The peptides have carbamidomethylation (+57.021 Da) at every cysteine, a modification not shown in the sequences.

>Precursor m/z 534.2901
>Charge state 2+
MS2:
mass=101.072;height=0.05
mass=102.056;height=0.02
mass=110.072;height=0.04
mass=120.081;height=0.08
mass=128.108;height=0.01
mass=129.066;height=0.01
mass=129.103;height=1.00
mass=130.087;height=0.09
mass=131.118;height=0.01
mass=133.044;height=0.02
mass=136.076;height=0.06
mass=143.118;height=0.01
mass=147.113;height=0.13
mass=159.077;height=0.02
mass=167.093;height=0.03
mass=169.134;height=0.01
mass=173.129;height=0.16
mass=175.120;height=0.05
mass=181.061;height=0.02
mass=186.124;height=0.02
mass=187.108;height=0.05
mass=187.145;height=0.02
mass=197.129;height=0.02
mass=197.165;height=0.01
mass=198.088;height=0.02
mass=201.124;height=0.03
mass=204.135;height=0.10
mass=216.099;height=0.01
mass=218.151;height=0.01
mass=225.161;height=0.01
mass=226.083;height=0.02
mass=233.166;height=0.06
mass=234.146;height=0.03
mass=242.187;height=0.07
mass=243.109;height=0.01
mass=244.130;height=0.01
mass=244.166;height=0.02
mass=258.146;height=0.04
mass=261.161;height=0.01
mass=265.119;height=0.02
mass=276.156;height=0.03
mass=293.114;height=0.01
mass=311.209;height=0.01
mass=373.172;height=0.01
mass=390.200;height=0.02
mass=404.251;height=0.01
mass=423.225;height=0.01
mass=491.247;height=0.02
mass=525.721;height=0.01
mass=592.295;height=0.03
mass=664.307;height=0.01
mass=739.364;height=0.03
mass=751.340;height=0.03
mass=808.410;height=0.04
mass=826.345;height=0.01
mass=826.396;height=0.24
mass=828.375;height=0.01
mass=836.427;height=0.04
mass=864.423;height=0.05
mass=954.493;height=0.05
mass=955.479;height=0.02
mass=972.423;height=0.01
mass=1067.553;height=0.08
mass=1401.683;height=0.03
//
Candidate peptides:
#1 IKSFTTNEK, probability 0.99
Modified residues: none | Chemical formula: C47H78N12O16 | Calculated monoisotopic mass: 1066.5659 Da | Bonds covered: 8 of 8 | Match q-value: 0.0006 | Protein's organism: Mus musculus | Neutral mass: 1066.566 Da | Stretches of unproven order: none
Fragment annotation: imm(E) 102.056, imm(F) 120.081, y1-18 129.103, y1-17 130.087, y1 147.113, b2-17 225.161, b2 242.187, y2-18 258.146, y2 276.156, b3-18 311.209, y3-17 373.172, y3 390.200, y4 491.247, y5 592.295, y6 739.364, y7 826.396, y8 954.493

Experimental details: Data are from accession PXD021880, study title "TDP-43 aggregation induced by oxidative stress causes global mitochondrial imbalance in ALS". Organism(s): Mus musculus. Protease used: trypsin. The instrument was Q Exactive HF. These are deconvoluted peaks, so an ion of higher charge, the precursor included, can appear at its 1+ m/z.